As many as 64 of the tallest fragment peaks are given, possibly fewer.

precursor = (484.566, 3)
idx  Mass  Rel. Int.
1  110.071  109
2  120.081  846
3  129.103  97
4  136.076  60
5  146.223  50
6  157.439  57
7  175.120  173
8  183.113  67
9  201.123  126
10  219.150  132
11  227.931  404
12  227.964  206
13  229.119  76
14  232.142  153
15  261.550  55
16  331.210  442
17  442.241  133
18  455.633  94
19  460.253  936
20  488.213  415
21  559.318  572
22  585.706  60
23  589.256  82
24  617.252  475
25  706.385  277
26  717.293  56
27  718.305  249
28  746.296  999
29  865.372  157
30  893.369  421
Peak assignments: y1 +R = 175.120 | y2 +G = 232.142 | y3 +V = 331.210 | y4 +E = 460.253 | y5 +V = 559.318 | y6 +F = 706.385 | b4 = 488.213 | b5 +E = 617.252 | b6 +E = 746.296 | b7 +F = 893.369 | y4-18 = 442.241 | a5 = 589.256 | a6 = 718.305 | a7 = 865.372 | VE-28 internal = 201.123 | VE internal = 229.119 | F immonium = 120.081
Suggested sequence: RSEDEEFVEVGR (99%)
Modified residues: none
Elemental formula: C60H94N18O24
Calculated monoisotopic mass: 1450.6688 Da
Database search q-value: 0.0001
Protein match: cAMP-dependent protein kinase type I-alpha regulatory subunit (Prkar1a, G5BLR9)
Residues: 306-317
Protein's organism: Heterocephalus glaber
Stretches of unproven order: R1-D4

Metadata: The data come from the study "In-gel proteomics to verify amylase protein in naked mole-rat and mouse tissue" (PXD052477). The study's record names Mus musculus and Heterocephalus glaber. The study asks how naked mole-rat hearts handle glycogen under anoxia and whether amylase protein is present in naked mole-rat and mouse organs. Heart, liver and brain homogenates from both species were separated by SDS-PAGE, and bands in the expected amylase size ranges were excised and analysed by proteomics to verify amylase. Recorded for this sample: extract: in-gel tryptic digest. The proteins had been digested by trypsin. MS instrument: Orbitrap Exploris 480 | fragmentation: HCD.